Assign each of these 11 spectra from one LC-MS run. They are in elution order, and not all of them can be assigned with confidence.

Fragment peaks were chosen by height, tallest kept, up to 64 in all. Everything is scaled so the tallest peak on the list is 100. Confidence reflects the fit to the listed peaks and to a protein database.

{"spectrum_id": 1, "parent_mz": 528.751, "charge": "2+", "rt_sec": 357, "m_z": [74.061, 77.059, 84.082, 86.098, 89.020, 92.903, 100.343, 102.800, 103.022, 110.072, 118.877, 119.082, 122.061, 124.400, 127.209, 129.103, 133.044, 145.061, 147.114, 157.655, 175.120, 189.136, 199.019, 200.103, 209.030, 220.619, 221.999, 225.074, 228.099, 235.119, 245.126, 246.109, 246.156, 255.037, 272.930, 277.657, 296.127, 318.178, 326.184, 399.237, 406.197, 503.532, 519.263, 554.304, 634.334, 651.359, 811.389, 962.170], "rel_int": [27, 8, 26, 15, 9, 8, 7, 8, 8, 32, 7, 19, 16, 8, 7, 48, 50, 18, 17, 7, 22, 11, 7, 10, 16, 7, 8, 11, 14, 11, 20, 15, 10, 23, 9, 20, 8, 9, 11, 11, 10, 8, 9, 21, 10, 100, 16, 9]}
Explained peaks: 175.120 [y1 +R]; 318.178 [y2 +E(+14.02)]; 554.304 [y4 +HV]; 277.657 [y4++]; 651.359 [y5 +P]; 326.184 [y5++]; 811.389 [y6 +C(+57.02)]; 406.197 [y6++]; 145.061 [b2 +SG]; 246.109 [b3 +T]; 399.237 [y3-H2O]; 634.334 [y5-NH3]; 228.099 [b3-H2O]; 74.061 [imm(T)]; 110.072 [imm(H)]; 133.044 [imm(C(cam))]
Potential peptides: {"SGTC(+57.02)PHVE(+14.02)R": "more likely than not", "SGTC(+57.02)PHVER(+14.02)": "less likely"}
Localization is not certain.

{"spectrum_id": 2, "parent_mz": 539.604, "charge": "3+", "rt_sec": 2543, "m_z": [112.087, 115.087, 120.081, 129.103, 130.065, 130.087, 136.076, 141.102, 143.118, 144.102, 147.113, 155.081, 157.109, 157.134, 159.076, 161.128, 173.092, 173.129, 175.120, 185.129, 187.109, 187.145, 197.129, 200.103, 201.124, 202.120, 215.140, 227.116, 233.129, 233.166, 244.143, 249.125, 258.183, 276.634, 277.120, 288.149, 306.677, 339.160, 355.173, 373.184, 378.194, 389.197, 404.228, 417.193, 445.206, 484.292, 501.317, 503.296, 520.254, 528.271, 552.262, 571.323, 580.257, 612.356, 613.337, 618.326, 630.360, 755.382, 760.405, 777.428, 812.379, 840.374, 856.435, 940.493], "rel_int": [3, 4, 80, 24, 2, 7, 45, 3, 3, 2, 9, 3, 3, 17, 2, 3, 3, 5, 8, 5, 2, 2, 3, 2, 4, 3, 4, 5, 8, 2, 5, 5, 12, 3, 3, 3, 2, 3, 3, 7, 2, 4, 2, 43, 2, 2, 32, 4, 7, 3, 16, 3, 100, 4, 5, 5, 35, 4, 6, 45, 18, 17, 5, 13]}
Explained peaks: 147.113 [y1 +K]; 501.317 [y4 +SR(+14.02)P]; 630.360 [y5 +E]; 777.428 [y6 +F]; 940.493 [y7 +Y]; 288.149 [b2 +RM]; 417.193 [b3 +E]; 580.257 [b4 +Y]; 339.160 [b5++ +P]; 840.374 [b6 +Y]; 129.103 [y1-H2O]; 130.087 [y1-NH3]; 484.292 [y4-NH3]; 613.337 [y5-NH3]; 306.677 [y5-H2O++]; 760.405 [y6-NH3]; 389.197 [a3]; 552.262 [a4]; 812.379 [a6]; 249.125 [FE-CO internal]; 277.120 [FE internal]; 112.087 [imm(R-NH3)]; 120.081 [imm(F)]; 136.076 [imm(Y)]
Potential peptides: {"RMEYPYFESR(+14.02)PK": "about even"}

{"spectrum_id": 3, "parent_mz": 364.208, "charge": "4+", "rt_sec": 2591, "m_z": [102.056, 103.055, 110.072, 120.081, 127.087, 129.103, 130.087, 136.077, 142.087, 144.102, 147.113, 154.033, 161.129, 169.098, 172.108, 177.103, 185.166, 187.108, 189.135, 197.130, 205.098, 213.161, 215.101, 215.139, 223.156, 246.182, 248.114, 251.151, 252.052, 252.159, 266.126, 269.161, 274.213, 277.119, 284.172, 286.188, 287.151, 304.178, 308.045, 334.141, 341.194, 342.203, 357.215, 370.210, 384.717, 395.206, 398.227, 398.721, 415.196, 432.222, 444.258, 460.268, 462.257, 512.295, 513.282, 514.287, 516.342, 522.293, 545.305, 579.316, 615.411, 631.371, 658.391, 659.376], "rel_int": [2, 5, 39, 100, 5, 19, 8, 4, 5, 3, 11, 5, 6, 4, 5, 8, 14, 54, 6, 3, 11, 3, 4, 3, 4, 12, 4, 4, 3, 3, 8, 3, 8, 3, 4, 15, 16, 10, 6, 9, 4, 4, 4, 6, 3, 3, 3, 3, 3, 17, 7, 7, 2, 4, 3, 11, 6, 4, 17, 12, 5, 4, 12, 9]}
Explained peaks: 189.135 [y1 +R(+14.02)]; 432.222 [y4 +GGE]; 545.305 [y5 +L]; 658.391 [y6 +L]; 398.227 [y7++ +H]; 462.257 [y9++ +GA]; 304.178 [b2 +FR]; 460.268 [b4 +VG]; 172.108 [y1-NH3]; 415.196 [y4-NH3]; 287.151 [b2-NH3]; 223.156 [HL-CO internal]; 251.151 [HL internal]; 266.126 [GAH internal]; 102.056 [imm(E)]; 110.072 [imm(H)]; 120.081 [imm(F)]
Potential peptides: {"FRVGAGAHLLGGER(+14.02)": "highly likely", "FRVGAGAHLLGGE(+14.02)R": "less likely"}
Localization is not certain.

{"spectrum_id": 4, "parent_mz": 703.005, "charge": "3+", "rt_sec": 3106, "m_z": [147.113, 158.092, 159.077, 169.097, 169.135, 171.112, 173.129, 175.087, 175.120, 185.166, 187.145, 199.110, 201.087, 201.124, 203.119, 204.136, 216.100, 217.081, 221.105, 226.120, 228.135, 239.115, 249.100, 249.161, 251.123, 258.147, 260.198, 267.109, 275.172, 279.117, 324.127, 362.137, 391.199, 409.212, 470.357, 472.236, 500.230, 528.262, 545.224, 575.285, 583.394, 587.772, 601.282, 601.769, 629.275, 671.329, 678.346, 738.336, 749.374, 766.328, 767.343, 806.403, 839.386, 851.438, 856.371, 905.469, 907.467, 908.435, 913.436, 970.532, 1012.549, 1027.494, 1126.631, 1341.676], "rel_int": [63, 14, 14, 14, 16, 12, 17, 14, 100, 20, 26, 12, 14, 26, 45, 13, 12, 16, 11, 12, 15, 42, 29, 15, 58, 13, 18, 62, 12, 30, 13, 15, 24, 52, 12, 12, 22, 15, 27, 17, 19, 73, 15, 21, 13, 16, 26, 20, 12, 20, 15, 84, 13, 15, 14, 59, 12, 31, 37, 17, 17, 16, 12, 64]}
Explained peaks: 175.120 [y1 +R]; 678.346 [y6]; 749.374 [y7 +A]; 806.403 [y8 +G]; 905.469 [y9 +V]; 1341.676 [y13]; 671.329 [y13++]; 267.109 [b2 +HE]; 324.127 [b3 +G]; 629.275 [b6 +FTG]; 766.328 [b7 +H]; 545.224 [b10++ +PD(-18.01)E]; 601.769 [b11++ +I]; 158.092 [y1-NH3]; 249.100 [b2-H2O]; 239.115 [a2]; 738.336 [a7]; 228.135 [VGA internal]
Potential peptides: {"HEGFTGHPD(-18.01)EIVGATSSLDR": "more likely than not", "HEGFTGHPDE(-18.01)IVGATSSLDR": "less likely"}
Localization is not certain.

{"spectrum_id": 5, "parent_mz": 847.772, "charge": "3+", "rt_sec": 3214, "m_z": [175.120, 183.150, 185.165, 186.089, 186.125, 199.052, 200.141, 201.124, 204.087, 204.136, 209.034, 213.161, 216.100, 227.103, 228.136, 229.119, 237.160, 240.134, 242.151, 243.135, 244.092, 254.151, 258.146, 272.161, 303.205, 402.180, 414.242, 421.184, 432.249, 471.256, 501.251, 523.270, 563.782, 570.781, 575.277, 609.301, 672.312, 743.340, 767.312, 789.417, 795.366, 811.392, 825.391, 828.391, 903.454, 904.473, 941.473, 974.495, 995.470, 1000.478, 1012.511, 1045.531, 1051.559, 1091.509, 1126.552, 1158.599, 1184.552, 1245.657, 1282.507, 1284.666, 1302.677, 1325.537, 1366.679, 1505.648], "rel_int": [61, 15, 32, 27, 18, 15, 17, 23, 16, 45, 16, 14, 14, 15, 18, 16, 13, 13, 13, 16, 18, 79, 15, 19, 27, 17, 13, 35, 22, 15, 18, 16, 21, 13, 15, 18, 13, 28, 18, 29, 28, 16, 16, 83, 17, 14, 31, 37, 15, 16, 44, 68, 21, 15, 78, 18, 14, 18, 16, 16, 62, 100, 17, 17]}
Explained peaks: 204.136 [y2 +GK]; 303.205 [y3 +V]; 432.249 [y4 +E]; 789.417 [y7 +NDK]; 903.454 [y8 +N]; 974.495 [y9 +A]; 1045.531 [y10 +A]; 523.270 [y10++]; 1245.657 [y12 +SI]; 1302.677 [y13 +G]; 471.256 [b4]; 828.391 [b7 +QND]; 941.473 [b8 +I]; 1012.511 [b9 +A]; 1126.552 [b10 +N]; 563.782 [b10++]; 186.125 [y2-H2O]; 414.242 [y4-H2O]; 272.161 [y5-NH3++]; 1284.666 [y13-H2O]; 995.470 [b9-NH3]; 1366.679 [b13-NH3]; 186.089 [AN internal]; 200.141 [VQ-CO internal]; 201.124 [SI internal]; 216.100 [QN(+0.98)-CO internal]; 228.136 [VQ internal]; 229.119 [DI internal]; 240.134 [KE-H2O internal]; 244.092 [QN(+0.98) internal]; 258.146 [KE internal]
Potential peptides: {"KVQN(+0.98)QNDIANIGSIAANNDKEVGK": "more likely than not", "KVQNQN(+0.98)DIANIGSIAANNDKEVGK": "less likely", "KVQ(+0.98)NQNDIANIGSIAANNDKEVGK": "less likely"}
Localization is not certain.

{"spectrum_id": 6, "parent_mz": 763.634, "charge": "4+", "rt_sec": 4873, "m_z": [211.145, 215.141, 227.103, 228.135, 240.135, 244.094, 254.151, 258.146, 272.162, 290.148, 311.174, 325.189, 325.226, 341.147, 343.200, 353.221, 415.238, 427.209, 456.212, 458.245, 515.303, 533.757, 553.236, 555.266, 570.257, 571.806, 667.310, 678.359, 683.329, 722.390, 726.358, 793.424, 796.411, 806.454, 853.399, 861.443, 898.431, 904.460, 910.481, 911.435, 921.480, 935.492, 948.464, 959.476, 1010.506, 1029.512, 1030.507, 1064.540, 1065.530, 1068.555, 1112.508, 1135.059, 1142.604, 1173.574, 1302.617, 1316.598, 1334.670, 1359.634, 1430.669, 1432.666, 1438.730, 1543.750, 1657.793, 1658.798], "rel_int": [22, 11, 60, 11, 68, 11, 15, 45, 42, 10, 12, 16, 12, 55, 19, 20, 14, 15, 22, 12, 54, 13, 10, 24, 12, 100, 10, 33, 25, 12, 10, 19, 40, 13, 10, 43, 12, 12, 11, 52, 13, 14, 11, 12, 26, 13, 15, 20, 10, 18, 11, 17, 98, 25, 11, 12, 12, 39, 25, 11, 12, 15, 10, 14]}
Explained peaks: 290.148 [y2 +DR]; 427.209 [y3 +H]; 555.266 [y4 +Q]; 683.329 [y5 +Q]; 796.411 [y6 +L]; 911.435 [y7 +D]; 1010.506 [y8 +V]; 1173.574 [y9 +Y]; 1302.617 [y10 +E]; 1359.634 [y11 +G]; 1430.669 [y12 +A]; 1543.750 [y13 +L]; 1657.793 [y14 +N]; 948.464 [y16++ +TH]; 1135.059 [y19++ +PIY]; 258.146 [b3 +AVS]; 959.476 [b26+++]; 240.135 [b3-H2O]; 353.221 [b4-H2O]; 861.443 [b9-H2O]; 254.151 [SLA-H2O internal]; 272.162 [SLA internal]; 325.189 [NPI internal]; 341.147 [PEN internal]; 726.358 [PIYTHN internal]; 1658.798 [y14 M+1]
Potential peptides: {"AVSLAPENPIYTHNLAGEYVDLQQHDR picked at isotope +1": "highly likely"}

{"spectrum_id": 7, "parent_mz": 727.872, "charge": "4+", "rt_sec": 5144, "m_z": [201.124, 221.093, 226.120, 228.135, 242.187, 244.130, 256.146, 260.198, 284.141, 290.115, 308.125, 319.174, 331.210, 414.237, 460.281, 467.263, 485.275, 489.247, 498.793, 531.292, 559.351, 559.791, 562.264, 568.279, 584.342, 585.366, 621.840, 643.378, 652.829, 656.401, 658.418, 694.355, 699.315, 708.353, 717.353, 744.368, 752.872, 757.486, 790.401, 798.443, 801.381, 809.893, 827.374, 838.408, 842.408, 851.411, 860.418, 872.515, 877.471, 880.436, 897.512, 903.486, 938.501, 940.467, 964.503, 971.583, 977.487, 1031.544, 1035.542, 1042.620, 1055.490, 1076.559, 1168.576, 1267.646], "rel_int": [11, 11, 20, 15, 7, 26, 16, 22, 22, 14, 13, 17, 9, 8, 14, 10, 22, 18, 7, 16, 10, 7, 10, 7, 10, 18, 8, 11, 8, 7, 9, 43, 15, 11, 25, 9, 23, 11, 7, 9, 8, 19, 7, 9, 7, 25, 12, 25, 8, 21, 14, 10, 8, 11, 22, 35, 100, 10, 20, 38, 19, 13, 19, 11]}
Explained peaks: 331.210 [y3 +AAR(+14.02)]; 531.292 [y5 +AE]; 694.355 [y6 +Y]; 880.436 [y7 +W]; 977.487 [y8 +P]; 489.247 [y8++]; 1076.559 [y9 +V]; 790.401 [b7]; 903.486 [b8 +L]; 1031.544 [b9 +Q]; 559.791 [b10++ +S]; 652.829 [b11++ +W]; 717.353 [b12++ +E]; 752.872 [b13++ +A]; 809.893 [b14++ +N]; 860.418 [b15++ +T]; 708.353 [b12-H2O++]; 801.381 [b14-NH3++]; 851.411 [b15-H2O++]; 201.124 [a2]
Potential peptides: {"EVGRPNHLQSWEANTIVPWYAEAAR(+14.02)": "about even", "EVGRPNHIQSWEANTIVPWYAEAAR(+14.02)": "less likely", "EVGRPNHLQSWEANTIVPWYAE(+14.02)AAR": "less likely"}

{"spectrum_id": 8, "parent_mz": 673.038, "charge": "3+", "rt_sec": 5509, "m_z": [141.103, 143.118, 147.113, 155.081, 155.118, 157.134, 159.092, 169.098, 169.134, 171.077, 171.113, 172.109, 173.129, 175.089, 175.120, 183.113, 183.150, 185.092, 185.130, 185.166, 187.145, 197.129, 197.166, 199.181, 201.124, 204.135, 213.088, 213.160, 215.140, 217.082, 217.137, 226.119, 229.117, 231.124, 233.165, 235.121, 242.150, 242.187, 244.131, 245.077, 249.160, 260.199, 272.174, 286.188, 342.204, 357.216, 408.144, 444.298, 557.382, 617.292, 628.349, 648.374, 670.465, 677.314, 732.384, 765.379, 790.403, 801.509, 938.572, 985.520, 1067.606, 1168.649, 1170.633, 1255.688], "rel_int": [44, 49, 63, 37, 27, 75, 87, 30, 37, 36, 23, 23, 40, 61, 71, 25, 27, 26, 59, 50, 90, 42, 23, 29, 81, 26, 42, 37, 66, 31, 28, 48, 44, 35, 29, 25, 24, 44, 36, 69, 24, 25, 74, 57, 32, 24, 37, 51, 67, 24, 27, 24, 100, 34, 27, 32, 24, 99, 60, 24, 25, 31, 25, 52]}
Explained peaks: 444.298 [y4]; 557.382 [y5 +L]; 670.465 [y6 +L]; 801.509 [y7 +M]; 938.572 [y8 +H]; 1067.606 [y9 +E]; 1168.649 [y10 +T]; 1255.688 [y11 +S]; 628.349 [y11++]; 242.187 [b2 +LK]; 357.216 [b3 +D]; 172.109 [y1-NH3]; 235.121 [b4-NH3++]; 408.144 [DEY internal]
Potential peptides: {"LKDEYLSTEHMLLALAR(+14.02)": "about even"}

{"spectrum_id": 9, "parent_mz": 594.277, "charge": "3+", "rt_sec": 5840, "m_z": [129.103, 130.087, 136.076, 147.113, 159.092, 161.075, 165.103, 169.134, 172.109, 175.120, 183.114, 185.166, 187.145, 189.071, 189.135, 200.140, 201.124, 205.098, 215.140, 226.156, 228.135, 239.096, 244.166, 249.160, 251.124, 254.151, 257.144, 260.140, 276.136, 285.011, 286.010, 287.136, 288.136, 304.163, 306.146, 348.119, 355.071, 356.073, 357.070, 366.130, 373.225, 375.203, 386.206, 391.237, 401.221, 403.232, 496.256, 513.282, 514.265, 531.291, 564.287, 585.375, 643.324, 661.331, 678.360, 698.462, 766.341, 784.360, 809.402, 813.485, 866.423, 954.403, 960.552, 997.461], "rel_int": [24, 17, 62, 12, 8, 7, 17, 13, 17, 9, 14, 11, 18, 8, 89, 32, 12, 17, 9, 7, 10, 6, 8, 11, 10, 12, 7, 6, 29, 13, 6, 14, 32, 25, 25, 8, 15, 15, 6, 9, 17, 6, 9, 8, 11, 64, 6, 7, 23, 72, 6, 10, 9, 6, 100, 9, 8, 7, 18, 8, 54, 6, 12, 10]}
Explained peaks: 189.135 [y1 +R(+14.02)]; 304.163 [y2 +D]; 403.232 [y3 +V]; 531.291 [y4 +Q]; 678.360 [y5 +F]; 809.402 [y6 +M]; 866.423 [y7 +G]; 997.461 [y8 +M]; 205.098 [b2 +FG]; 306.146 [b3 +T]; 784.360 [b7]; 172.109 [y1-NH3]; 287.136 [y2-NH3]; 386.206 [y3-NH3]; 513.282 [y4-H2O]; 514.265 [y4-NH3]; 257.144 [y4-H2O++]; 661.331 [y5-NH3]; 288.136 [b3-H2O]; 401.221 [b4-H2O]; 564.287 [b5-H2O]; 766.341 [b7-H2O]; 954.403 [b9-H2O]; 161.075 [MG-CO internal]; 187.145 [TI-CO internal]; 189.071 [MG internal]; 200.140 [QV-CO internal]; 215.140 [TI internal]; 228.135 [QV internal]; 276.136 [FQ internal]; 348.119 [YSD-H2O internal]; 366.130 [YSD internal]; 375.203 [FQV internal]; 136.076 [imm(Y)]
Potential peptides: {"FGTIYSDMGMFQVDR(+14.02)": "more likely than not", "FGTIYSDMGMFQVD(+14.02)R": "less likely"}
Localization is not certain.

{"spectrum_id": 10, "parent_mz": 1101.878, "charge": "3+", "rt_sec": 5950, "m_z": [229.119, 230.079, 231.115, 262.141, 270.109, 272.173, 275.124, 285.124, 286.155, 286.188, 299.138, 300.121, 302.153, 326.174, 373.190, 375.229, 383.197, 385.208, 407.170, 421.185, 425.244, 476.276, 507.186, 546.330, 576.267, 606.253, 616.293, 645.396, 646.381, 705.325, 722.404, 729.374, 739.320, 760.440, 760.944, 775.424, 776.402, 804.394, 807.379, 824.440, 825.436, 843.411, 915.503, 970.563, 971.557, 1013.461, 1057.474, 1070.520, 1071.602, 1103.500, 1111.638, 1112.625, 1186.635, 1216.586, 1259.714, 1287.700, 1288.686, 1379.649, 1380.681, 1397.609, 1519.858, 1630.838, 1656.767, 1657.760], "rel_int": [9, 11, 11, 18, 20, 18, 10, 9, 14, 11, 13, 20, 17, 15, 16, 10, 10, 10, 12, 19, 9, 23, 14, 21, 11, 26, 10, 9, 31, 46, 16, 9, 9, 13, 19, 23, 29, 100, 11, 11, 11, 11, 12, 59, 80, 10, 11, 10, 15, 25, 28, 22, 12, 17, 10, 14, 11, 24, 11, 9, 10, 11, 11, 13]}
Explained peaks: 546.330 [y5]; 645.396 [y6 +V]; 970.563 [y9 +PVE]; 1071.602 [y10 +T]; 1259.714 [y12 +ST]; 302.153 [b2 +VW(+15.99)]; 373.190 [b3 +A]; 616.293 [b5 +WG]; 729.374 [b6 +L]; 843.411 [b7 +N]
Potential peptides: {"VW(+15.99)AWGLNDEGQLGDGTNTNSTTPVEVTNLAK": "less likely"}

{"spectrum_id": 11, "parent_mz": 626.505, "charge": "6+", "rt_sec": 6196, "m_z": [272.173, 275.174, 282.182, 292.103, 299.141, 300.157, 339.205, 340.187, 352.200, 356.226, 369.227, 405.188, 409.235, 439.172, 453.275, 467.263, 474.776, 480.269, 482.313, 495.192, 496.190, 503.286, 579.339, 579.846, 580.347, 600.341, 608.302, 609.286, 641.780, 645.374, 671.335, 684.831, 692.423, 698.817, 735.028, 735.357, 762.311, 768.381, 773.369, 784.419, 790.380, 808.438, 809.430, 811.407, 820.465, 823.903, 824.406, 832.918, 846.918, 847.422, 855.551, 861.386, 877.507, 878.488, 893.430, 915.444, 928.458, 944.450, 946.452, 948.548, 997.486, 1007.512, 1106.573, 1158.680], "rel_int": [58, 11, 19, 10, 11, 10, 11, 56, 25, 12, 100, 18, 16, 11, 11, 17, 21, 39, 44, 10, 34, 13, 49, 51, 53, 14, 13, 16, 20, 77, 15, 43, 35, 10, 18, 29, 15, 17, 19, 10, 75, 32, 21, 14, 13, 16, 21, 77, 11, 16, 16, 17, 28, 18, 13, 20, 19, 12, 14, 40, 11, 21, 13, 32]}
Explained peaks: 272.173 [y2 +PR]; 409.235 [y3 +H]; 480.269 [y4 +A]; 579.339 [y5 +V]; 692.423 [y6 +I]; 877.507 [y8 +GQ]; 948.548 [y9 +A]; 474.776 [y9++]; 1158.680 [y11 +PL]; 579.846 [y11++]; 356.226 [b3 +LLE]; 671.335 [b6 +EGE]; 784.419 [b7 +L]; 773.369 [b14++]; 944.450 [b17++ +VWG]; 282.182 [APL internal]; 300.157 [GEL internal]; 339.205 [PLAG internal]; 340.187 [ELP internal]; 453.275 [PLEI internal]; 467.263 [PLAGQ internal]; 580.347 [PLAGQI internal]
Potential peptides: {"LLEEGELPDHPADEVWGLAAPLEIPLAGQIVAHPR picked at isotope +1": "highly likely"}

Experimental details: The study covers Candidatus Kuenenia stuttgartensis and Candidatus Brocadia sapporoensis. Sample conditions: material: enrichment culture biomass. Protease: trypsin. Measured on Q Exactive (HCD).